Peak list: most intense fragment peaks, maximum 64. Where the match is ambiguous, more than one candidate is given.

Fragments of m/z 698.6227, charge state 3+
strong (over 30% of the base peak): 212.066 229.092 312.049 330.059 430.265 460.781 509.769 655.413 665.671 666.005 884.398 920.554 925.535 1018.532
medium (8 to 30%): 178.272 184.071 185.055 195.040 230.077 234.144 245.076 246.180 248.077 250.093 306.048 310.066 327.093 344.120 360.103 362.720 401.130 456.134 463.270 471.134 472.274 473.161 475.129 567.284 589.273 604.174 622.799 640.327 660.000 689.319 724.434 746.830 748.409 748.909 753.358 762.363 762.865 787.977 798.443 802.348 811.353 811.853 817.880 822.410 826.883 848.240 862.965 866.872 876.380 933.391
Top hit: NNDEEDDEDPVS[Phospho]PKPVSK
Reliability: high
Runners-up: none in contention
Modifications: phosphorylation on S12
Formula: C82H129N22O40P
Error: -0.5 ppm
Bond coverage: 11 of 17
Neutral mass: 2092.846 Da
Stretches of unproven order: D7-E8, P10-V11, P13-K14, P15-V16, S17-K18
Assigned peaks: b2-NH3 at 212.07; b2 at 229.09; internal ND at 230.08; y2 at 234.14; internal DE at 245.08; b3-NH3 at 327.09; b3 at 344.12; internal EDD at 360.10; y7-H3PO4(2+) at 362.72; y4 at 430.27; b4-NH3 at 456.13; y9-H3PO4(2+) at 460.78; b4 at 473.16; internal DDED at 475.13; y9(2+) at 509.77; y10(2+) at 567.28; internal PVS[Phospho]PK at 589.27; y11-H2O(2+) at 622.80; y12-H3PO4(2+) at 640.33; y6 at 655.41; y12(2+) at 689.32; y7-H3PO4 at 724.43; y13(2+) at 746.83; y14-H3PO4(2+) at 762.36; y14-H3PO4(2+) M+1 at 762.87; y14-H2O(2+) at 802.35; y14(2+) at 811.35; y14(2+) M+1 at 811.85; y7 at 822.41; y15-H3PO4(2+) at 826.88; y15-H2O(2+) at 866.87; y16-H3PO4(2+) at 884.40; y9-H3PO4 at 920.55; y16(2+) at 933.39; y9 at 1018.53

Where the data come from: Species in the dataset: Saccharomyces cerevisiae and Homo sapiens. Conditions of this sample: extract: phosphopeptides (Fe(III)-IMAC enrichment). Spectra from Orbitrap Fusion Lumos.